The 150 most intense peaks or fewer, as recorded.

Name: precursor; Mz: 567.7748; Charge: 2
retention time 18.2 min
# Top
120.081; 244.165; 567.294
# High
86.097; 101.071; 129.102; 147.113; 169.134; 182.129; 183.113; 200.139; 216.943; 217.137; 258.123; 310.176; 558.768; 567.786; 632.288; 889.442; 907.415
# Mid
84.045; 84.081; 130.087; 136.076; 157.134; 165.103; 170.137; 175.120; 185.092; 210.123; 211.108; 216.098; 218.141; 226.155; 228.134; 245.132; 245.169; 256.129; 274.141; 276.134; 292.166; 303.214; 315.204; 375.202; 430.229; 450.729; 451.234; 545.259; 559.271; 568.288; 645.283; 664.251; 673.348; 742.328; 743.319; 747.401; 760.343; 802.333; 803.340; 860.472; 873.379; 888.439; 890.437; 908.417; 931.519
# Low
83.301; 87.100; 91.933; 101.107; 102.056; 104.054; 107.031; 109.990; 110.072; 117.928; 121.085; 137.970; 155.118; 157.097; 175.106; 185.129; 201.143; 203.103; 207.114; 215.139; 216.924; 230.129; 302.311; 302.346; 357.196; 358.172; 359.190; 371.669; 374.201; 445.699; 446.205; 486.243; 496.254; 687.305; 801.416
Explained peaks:
  84.045 immonium Q-NH3
  84.081 immonium K-NH3
  101.071 a1+
  101.107 immonium K
  120.081 immonium F
  121.085 immonium F isotope
  129.102 y1-H2O+
  130.087 y1-NH3+
  147.113 y1+
  200.139 a2+
  201.143 a2+ isotope
  210.123 b2-H2O+
  211.108 b2-NH3+
  216.098 internal-QS
  226.155 y2-H2O+
  228.134 b2+
  244.165 y2+
  245.169 y2+ isotope
  276.134 internal-FQ
  315.204 y3+
  357.196 b3-H2O+
  358.172 b3-NH3+
  371.669 y7-H2O++
  375.202 b3+
  430.229 y4+
  445.699 y8-NH3++
  446.205 y8-NH3++ isotope
  545.259 y5+
  558.768 parent-H2O++
  559.271 parent-H2O++ isotope
  632.288 y6+
  687.305 b6-H2O+
  743.319 y7-NH3+
  760.343 y7+
  802.333 b7-H2O+
  803.340 b7-H2O+ isotope
  873.379 b8-H2O+
  907.415 y8+
  908.417 y8+ isotope
Possible peptides:
1. QVFQSDDAPK [confident, 99%]
Share of listed intensity explained: 51%; Backbone bonds with an ion: 8 of 9; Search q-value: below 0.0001; Stretches of unproven order: Q1-V2

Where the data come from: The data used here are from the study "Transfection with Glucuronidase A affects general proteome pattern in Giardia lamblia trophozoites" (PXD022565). Species sampled: Giardia duodenalis assemblage B. Trophozoite pellets lysed in 8 M urea, reduced, alkylated, acetone precipitated, trypsin digested; 500 ng injected in triplicate on EASY-nLC 1000 C18 60 min gradient, Q Exactive HF, top-15 data-dependent acquisition. The sample: strain: WBC6; material: trophozoites; genotype: wild type (untransfected); medium: modified TYI-S-33. Protein digestion was performed with trypsin. MS/MS on Q Exactive HF, fragmentation by HCD.